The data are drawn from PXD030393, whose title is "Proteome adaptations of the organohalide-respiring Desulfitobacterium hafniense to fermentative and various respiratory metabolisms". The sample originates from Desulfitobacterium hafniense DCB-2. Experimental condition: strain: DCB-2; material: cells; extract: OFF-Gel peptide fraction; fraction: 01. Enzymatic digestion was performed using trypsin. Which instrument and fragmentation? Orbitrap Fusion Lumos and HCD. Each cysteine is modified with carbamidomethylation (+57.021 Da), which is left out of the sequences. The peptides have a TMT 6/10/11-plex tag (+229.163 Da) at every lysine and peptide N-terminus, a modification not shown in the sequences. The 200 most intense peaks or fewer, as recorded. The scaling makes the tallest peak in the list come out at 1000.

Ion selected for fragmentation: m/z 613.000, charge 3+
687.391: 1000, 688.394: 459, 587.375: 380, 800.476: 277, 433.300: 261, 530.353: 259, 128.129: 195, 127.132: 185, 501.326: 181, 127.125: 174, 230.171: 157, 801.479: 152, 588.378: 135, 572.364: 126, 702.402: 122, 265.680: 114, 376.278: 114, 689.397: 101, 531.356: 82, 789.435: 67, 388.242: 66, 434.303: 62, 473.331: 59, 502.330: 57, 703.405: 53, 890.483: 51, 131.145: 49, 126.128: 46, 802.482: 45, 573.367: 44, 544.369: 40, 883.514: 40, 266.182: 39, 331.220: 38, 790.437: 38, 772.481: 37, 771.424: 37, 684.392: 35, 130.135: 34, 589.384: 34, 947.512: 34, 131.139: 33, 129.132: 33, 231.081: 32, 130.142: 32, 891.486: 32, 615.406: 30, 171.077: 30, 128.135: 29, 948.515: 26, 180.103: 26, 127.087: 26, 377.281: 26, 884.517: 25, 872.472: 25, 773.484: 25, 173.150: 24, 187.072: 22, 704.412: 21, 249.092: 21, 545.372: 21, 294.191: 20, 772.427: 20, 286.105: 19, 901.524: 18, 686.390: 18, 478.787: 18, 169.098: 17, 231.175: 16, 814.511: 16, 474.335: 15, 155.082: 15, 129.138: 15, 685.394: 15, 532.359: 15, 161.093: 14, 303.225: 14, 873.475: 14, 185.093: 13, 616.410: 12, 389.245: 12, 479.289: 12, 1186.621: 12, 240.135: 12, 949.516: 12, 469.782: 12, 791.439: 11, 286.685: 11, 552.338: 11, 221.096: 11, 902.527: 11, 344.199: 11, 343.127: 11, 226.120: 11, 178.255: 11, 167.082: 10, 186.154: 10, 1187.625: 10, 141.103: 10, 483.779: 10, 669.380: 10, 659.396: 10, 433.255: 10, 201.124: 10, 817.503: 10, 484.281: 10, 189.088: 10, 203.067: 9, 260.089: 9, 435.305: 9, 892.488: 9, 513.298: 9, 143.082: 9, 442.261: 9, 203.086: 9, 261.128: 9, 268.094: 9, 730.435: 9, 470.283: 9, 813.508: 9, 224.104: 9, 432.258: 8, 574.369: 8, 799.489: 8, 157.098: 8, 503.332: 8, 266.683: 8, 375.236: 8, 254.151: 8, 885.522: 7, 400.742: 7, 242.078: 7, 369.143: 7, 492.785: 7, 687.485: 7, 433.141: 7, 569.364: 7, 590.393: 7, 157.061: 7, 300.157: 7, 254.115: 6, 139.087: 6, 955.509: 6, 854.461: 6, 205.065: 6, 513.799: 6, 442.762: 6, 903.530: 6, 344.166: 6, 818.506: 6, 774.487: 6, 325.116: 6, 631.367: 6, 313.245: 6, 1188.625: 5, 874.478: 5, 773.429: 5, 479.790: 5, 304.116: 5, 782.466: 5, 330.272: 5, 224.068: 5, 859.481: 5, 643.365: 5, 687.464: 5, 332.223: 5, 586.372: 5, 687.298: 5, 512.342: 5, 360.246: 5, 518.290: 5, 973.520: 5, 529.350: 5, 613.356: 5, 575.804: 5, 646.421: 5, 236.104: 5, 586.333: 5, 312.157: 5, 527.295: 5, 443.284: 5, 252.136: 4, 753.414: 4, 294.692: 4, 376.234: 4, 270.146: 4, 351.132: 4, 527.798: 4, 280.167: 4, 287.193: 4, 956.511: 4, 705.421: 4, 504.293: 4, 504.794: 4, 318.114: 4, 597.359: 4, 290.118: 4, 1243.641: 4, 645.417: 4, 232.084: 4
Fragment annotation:
376.278: y1
433.300: y2
530.353: y3
265.680: y3^2
587.375: y4
294.191: y4^2
702.402: y5
789.435: y6
890.483: y7
575.804: y9^2
331.220: b1
388.242: b2
501.326: b3
572.364: b4
687.391: b5
800.476: b6
947.512: b7
512.342: y3-H2O
569.364: y4-H2O
684.392: y5-H2O
771.424: y6-H2O
872.472: y7-H2O
973.520: y8-CH4SO
669.380: b5-H2O
782.466: b6-H2O
883.514: b7-CH4SO
1186.621: b10-CH4SO
1243.641: b11-CH4SO
303.225: a1
360.246: a2
473.331: a3
544.369: a4
659.396: a5
772.481: a6
127.087: int(GP-CO)
155.082: int(GP)
161.093: int(TS-CO)
171.077: int(TS-H2O)
187.072: int(AD)
189.088: int(TS)
203.067: int(SD)
221.096: int(M[+15.9949]T-CO)
231.081: int(M[+15.9949]T-H2O)
242.078: int(SDG-H2O)
249.092: int(M[+15.9949]T)
260.089: int(SDG)
261.128: int(LM[+15.9949])
286.105: int(TSD-H2O)
300.157: int(LAD)
304.116: int(TSD)
230.171: tag ion
126.128: reporter
127.125: reporter
127.132: reporter
128.129: reporter
128.135: reporter
129.132: reporter
129.138: reporter
130.135: reporter
130.142: reporter
131.139: reporter
131.145: reporter
231.175: tag ion iso1
232.084: int(M[+15.9949]T-H2O) iso1
266.182: y3^2 iso1
266.683: y3^2 iso2
294.692: y4^2 iso1
332.223: b1 iso1
377.281: y1 iso1
389.245: b2 iso1
434.303: y2 iso1
435.305: y2 iso2
474.335: a3 iso1
502.330: b3 iso1
503.332: b3 iso2
531.356: y3 iso1
532.359: y3 iso2
545.372: a4 iso1
573.367: b4 iso1
574.369: b4 iso2
588.378: y4 iso1
589.384: y4 iso2
590.393: y4 iso3
685.394: y5-H2O iso1
688.394: b5 iso1
689.397: b5 iso2
703.405: y5 iso1
704.412: y5 iso2
705.421: y5 iso3
772.427: y6-H2O iso1
773.429: y6-H2O iso2
773.484: a6 iso1
774.487: a6 iso2
790.437: y6 iso1
791.439: y6 iso2
801.479: b6 iso1
802.482: b6 iso2
873.475: y7-H2O iso1
874.478: y7-H2O iso2
884.517: b7-CH4SO iso1
885.522: b7-CH4SO iso2
891.486: y7 iso1
892.488: y7 iso2
948.515: b7 iso1
949.516: b7 iso2
1187.625: b10-CH4SO iso1
1188.625: b10-CH4SO iso2
Sequence: TGLADLM[+15.9949]TSDGPGK [very high]
Mods: oxidation on M7
Calculated monoisotopic mass: 1835.9705 Da
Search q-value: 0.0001
Observed mass: 1835.978 Da
Residues the ladder does not order: none